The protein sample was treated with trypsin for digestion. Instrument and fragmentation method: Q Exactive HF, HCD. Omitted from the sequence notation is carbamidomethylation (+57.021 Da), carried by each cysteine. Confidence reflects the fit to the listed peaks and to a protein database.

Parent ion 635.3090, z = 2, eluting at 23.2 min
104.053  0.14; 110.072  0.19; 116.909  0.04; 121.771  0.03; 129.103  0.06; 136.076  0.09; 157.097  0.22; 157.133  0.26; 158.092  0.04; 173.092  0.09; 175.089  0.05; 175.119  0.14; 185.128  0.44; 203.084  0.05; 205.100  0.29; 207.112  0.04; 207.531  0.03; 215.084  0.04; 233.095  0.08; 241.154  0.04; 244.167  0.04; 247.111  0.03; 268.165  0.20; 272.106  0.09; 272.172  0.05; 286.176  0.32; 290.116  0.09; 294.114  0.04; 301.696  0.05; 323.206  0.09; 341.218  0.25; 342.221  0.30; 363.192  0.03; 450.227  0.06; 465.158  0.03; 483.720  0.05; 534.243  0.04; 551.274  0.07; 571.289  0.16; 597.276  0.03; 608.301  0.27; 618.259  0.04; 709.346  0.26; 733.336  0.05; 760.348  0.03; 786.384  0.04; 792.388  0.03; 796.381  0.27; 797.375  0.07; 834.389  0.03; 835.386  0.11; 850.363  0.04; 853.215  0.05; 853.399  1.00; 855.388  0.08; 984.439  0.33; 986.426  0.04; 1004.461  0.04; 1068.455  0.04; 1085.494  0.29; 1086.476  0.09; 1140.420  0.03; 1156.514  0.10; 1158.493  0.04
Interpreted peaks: [(104.053, "M immonium"), (157.133, "a(2)"), (158.092, "y(1)-NH3"), (173.092, "internal AT"), (175.119, "y(1)"), (185.128, "b(2)"), (205.100, "internal TM-CO"), (215.084, "internal TM-H2O"), (233.095, "internal TM"), (268.165, "b(3)-H2O"), (272.106, "internal TMG-H2O"), (286.176, "b(3)"), (290.116, "internal TMG"), (363.192, "y(3)"), (450.227, "y(4)"), (483.720, "y(10)-H2O^2+"), (534.243, "y(5)-NH3"), (551.274, "y(5)"), (608.301, "y(6)"), (709.346, "y(7)"), (796.381, "y(8)"), (835.386, "y(9)-H2O"), (853.399, "y(9)"), (984.439, "y(10)"), (1068.455, "y(11)-NH3"), (1085.494, "y(11)"), (1156.514, "y(12)")]
Best candidate: IATMGSTGTSSTR
Est. probability: 99%
Molecular formula: C49H88N16O21S | Calculated monoisotopic mass: 1268.6031 Da | Bonds covered: 11 of 12 | Order not fixed by the main ion series: S11-T12